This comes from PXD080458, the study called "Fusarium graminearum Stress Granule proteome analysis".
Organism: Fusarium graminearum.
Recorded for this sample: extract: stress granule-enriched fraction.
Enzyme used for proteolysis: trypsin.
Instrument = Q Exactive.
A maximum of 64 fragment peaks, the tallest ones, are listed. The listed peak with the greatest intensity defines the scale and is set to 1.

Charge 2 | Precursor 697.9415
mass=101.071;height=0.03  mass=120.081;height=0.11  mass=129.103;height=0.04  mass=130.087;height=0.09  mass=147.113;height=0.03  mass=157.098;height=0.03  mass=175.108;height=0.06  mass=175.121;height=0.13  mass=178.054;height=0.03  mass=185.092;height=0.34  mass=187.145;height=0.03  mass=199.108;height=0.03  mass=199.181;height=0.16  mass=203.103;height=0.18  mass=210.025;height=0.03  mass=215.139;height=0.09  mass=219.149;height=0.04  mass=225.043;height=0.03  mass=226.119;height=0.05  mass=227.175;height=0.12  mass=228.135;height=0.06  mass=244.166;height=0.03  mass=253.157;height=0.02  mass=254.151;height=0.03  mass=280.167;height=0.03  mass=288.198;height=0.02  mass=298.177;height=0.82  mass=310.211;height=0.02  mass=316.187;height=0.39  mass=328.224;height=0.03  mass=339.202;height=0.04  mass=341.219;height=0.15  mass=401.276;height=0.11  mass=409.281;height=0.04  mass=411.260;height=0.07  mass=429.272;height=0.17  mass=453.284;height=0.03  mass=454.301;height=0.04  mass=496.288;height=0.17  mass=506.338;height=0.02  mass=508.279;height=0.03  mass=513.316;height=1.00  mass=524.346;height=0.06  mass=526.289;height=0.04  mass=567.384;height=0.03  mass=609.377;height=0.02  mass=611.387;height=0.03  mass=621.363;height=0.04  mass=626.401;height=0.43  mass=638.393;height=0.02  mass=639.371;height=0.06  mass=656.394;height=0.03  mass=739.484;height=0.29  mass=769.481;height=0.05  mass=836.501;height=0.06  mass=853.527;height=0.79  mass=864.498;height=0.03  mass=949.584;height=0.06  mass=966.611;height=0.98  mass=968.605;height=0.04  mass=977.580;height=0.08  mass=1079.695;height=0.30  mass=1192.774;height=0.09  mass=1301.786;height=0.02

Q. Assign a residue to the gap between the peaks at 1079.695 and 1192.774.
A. Delta = 113.079; match: leucine or isoleucine (L/I) (residue mass 113.084).

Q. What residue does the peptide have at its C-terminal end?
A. R, arginine.

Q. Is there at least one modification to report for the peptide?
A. Nope.

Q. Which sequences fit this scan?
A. TTLILNLIPQLR (0.99)

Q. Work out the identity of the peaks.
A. 101.071: Q immonium; 175.108: a2; 175.121: y1; 185.092: b2-H2O; 187.145: TL-CO internal; 199.181: LI-CO internal; 203.103: b2; 215.139: TL internal; 226.119: PQ internal; 227.175: LI internal; 228.135: LN internal; 298.177: b3-H2O; 310.211: TLI-H2O internal; 316.187: b3; 328.224: TLI internal; 339.202: IPQ internal; 341.219: ILN internal; 401.276: a4; 411.260: b4-H2O; 429.272: b4; 454.301: LILN internal; 496.288: y4-NH3; 513.316: y4; 524.346: b5-H2O; 609.377: y5-NH3; 626.401: y5; 638.393: b6-H2O; 639.371: b6-NH3; 656.394: b6; 739.484: y6; 769.481: b7; 836.501: y7-NH3; 853.527: y7; 949.584: y8-NH3; 966.611: y8; 1079.695: y9; 1192.774: y10

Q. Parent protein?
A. CobW/HypB/UreG nucleotide-binding domain-containing protein (FUG_LOCUS89411, A0A2H3HSX5, Gibberella zeae), residues 18 to 29.

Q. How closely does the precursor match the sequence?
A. theoretical_mz=697.9401; error=+2.0 ppm.

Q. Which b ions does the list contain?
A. b2, b3, b4, b6 and b7.